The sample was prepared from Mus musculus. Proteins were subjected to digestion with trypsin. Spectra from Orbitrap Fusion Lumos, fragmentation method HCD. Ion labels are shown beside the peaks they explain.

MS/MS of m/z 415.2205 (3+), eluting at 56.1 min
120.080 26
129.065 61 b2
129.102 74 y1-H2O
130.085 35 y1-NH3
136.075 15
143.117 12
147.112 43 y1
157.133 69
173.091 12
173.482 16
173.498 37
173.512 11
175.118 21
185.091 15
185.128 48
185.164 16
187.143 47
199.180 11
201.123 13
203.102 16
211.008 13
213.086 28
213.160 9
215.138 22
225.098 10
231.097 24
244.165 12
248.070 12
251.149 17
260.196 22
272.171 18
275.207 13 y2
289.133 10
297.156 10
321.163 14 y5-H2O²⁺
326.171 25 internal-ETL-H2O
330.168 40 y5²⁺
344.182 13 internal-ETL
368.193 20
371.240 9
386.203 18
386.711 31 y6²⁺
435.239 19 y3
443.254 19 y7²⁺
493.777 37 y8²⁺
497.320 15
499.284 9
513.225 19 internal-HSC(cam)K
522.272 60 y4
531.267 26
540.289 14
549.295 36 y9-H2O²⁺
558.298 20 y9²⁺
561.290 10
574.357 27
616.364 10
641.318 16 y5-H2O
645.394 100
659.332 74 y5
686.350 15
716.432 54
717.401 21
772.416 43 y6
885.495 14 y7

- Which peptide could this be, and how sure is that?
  {"GAETLLHSC(cam)KK": 0.99}